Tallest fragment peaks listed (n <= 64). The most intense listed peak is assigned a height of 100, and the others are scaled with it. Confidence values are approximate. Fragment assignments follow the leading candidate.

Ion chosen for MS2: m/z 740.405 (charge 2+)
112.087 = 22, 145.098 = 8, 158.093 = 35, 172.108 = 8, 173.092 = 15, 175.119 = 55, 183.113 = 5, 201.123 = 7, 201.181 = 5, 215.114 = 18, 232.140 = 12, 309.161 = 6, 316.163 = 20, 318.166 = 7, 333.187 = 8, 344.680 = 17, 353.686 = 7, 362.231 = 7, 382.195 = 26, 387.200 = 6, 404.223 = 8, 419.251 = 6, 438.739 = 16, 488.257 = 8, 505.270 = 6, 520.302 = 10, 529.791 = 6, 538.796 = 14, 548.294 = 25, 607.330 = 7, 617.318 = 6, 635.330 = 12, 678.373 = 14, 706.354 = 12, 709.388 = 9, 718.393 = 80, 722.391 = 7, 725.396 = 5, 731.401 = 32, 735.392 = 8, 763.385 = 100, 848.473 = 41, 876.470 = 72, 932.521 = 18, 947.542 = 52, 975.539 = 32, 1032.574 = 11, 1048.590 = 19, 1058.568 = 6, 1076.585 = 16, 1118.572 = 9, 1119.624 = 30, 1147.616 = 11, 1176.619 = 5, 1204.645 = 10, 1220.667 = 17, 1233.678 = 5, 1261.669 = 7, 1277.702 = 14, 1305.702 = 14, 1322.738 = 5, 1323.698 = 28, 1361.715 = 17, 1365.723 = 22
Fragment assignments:
  763.385 b5
  876.470 b6
  175.119 y1
  947.542 a7
  848.473 a6
  158.093 y1-NH3
  731.401 precursor-H2O 2+
  975.539 b7
  1119.624 a9
  548.294 b2
  112.087 immonium R-NH3
  316.163 y3-NH3
  1048.590 a8
  932.521 y10
  215.114 y2-NH3
  1076.585 b8
  173.092 int. TA
  1305.702 b11
  1277.702 a11
  678.373 a4
  635.330 b3
  706.354 b4
  232.140 y2
  1147.616 b9
  520.302 a2
  1118.572 y11
  735.392 a5
  333.187 y3
  404.223 y4
  201.123 int. VT
  362.231 b1
  607.330 a3
  617.318 b3-H2O
  1058.568 b8-H2O
  387.200 y4-NH3
  505.270 y5
  183.113 int. VT-H2O
Match: [+304.2054]-GE[+57.0215]SAGLVTATGR, probability 90%
Chemical formula: C54[13C]7H106N19[15N]O22
Bond coverage: 11 of 11
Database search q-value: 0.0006
Observed mass: 1478.795 Da
Order not shown by the fragments: none

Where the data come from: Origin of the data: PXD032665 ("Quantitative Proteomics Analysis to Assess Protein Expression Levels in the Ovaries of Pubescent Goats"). The sample analysed here came from Capra hircus. Sample details: strain: Anhui white goat; material: ovary; itraq mix: prepubertal and pubertal ovaries. The digesting enzyme was trypsin. Instrument of acquisition: Q Exactive HF.